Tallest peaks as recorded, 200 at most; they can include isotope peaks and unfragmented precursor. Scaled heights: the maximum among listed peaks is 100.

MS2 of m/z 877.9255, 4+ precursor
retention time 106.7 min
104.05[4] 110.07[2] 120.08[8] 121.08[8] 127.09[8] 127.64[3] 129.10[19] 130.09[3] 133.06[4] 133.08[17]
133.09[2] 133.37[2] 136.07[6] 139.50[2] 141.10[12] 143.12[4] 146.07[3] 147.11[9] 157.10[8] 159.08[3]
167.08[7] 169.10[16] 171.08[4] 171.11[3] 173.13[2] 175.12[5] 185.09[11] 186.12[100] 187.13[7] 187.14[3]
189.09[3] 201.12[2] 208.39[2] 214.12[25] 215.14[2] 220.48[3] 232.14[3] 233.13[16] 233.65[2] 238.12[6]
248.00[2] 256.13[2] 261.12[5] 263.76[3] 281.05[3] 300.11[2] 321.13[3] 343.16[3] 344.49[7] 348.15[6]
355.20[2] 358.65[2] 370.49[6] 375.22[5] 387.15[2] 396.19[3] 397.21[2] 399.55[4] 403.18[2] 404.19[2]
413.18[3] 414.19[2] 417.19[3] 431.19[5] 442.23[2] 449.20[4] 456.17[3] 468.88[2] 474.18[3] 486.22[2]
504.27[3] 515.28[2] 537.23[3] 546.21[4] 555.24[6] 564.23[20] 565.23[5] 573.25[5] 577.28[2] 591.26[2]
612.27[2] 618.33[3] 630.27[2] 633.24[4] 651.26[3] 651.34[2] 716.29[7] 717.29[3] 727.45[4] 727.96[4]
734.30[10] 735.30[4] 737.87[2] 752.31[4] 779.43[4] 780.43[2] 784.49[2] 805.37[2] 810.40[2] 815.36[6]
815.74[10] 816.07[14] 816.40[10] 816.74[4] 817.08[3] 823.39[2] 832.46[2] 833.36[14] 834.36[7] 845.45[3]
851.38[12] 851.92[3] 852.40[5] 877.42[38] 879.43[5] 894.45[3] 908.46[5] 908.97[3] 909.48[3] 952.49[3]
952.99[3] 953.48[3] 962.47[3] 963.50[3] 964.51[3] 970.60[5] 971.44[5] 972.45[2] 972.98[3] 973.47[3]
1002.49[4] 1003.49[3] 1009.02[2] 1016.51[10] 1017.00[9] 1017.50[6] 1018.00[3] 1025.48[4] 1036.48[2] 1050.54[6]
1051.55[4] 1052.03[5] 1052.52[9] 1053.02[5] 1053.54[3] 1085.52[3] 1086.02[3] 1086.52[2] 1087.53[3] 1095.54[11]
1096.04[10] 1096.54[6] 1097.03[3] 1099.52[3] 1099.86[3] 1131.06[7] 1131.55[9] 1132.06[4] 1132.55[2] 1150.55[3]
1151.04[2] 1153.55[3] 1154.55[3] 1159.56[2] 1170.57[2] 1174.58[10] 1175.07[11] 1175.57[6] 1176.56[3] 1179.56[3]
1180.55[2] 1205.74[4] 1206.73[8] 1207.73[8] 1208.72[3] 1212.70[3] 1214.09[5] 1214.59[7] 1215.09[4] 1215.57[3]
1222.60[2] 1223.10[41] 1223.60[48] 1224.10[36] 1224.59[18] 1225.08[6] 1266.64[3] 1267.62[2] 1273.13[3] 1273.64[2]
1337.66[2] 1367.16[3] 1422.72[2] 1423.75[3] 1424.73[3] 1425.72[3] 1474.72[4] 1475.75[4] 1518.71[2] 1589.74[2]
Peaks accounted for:
110.07	imm(H)
120.08	imm(F)
129.10	y1-H2O+
130.09	y1-NH3+
136.07	imm(Y)
147.11	y1+
157.10	int(PS-CO)
159.08	int(SA)
167.08	int(PS-H2O)
171.08	int(ST-H2O)
173.13	int(TV-CO)
185.09	int(PS)
186.12	a2+
187.13	a2+ isotope
189.09	int(ST)
201.12	int(TV)
214.12	b2+
233.13	int(PY-CO)
238.12	int(PSA-H2O)
256.13	int(PSA)
261.12	int(PY)
343.16	int(PSAS)
348.15	int(PYS)
355.20	int(VPSA)
375.22	y3+
403.18	int(DSTV)
414.19	int(PSASA)
449.20	int(PYST)
504.27	y4+
564.23	int(PYSTD)
565.23	int(PYSTD) isotope
577.28	y9++
651.26	int(PYSTDS)
651.34	y5+
737.87	y12++
779.43	y6+
780.43	y6+ isotope
815.74	y22+++
816.07	y22+++ isotope
816.40	y22+++ 2nd isotope
816.74	y22+++ 3rd isotope
851.92	y14++
894.45	y7+
908.46	y15++
908.97	y15++ isotope
972.98	y16++
1002.49	b28+++
1016.51	y17++
1017.00	y17++ isotope
1017.50	y17++ 2nd isotope
1018.00	y17++ 3rd isotope
1025.48	y8+
1052.03	y18++
1052.52	y18++ isotope
1053.02	y18++ 2nd isotope
1095.54	y19++
1096.04	y19++ isotope
1096.54	y19++ 2nd isotope
1097.03	y19++ 3rd isotope
1131.06	y20++
1131.55	y20++ isotope
1132.06	y20++ 2nd isotope
1153.55	y9+
1174.58	y21++
1175.07	y21++ isotope
1175.57	y21++ 2nd isotope
1214.09	y22-H2O++
1214.59	y22-H2O++ isotope
1215.09	y22-H2O++ 2nd isotope
1223.10	y22++
1223.60	y22++ isotope
1224.10	y22++ 2nd isotope
1224.59	y22++ 3rd isotope
1266.64	y10+
1337.66	y11+
1474.72	y12+
1589.74	y13+
Candidate sequences:
- NVPYSTDSTVPSASASELIDHALQMN[Deamidated]KFEVEK - very high
Explained intensity: 57% | Backbone bonds with an ion: 22 of 31 | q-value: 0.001

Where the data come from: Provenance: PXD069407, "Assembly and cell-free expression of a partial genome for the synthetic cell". Conditions of this sample: material: cell-free expression reaction (PURE system); time: 16 h at 37 °C; extract: tryptic digest. The peptides result from digestion with trypsin. Mass spectrometer used: Q Exactive.